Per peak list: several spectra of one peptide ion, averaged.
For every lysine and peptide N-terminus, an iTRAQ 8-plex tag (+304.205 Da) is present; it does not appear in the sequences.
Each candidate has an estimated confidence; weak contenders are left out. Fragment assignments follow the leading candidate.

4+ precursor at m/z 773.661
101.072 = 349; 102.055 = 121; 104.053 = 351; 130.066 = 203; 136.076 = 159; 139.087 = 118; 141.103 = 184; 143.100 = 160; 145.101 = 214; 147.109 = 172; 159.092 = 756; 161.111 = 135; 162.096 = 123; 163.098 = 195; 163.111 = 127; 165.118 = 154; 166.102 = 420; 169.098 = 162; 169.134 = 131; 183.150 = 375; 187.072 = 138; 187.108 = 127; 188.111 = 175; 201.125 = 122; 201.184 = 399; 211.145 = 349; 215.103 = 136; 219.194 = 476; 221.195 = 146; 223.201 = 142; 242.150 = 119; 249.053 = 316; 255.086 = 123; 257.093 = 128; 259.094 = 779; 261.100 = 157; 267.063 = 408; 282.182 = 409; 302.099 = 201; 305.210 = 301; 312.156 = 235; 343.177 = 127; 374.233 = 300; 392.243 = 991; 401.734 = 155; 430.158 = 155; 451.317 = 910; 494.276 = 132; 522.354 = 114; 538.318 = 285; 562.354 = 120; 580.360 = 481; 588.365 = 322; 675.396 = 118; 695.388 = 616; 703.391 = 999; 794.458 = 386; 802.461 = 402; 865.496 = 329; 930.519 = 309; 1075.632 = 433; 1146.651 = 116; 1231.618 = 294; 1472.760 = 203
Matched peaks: 703.391 b4, 392.243 b1, 451.317 y1, 159.092 immonium W, 695.388 y3, 580.360 y2, 1075.632 y7, 282.182 internal APL, 802.461 b5, 794.458 y4, 183.150 internal PL-CO, 104.053 immonium M, 101.072 immonium Q, 211.145 internal PL, 865.496 y5, 588.365 b3, 930.519 b6, 305.210 cleaved tag, 1231.618 b9, 538.318 y7^2+, 312.156 internal PVD, 1472.760 b11, 302.099 internal GED, 141.103 internal AP-CO, 169.098 internal AP, 430.158 internal QGED, 187.072 internal GE, 215.103 internal VD, 187.108 internal VD-CO, 343.177 internal WVG, 102.055 immonium E, 562.354 y2-H2O, 242.150 internal LQ, 675.396 a4, 1146.651 y8
Best hit: SPVDVQGEDLQWVGMAPLAVDEK
Est. probability: 99%
Lower-ranked matches: none close
Mods: only the fixed ones; Molecular formula: C123[13C]14H219N33[15N]2O43S; Explained intensity: 65%

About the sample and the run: Derived from Escherichia coli. Fragmentation type: HCD.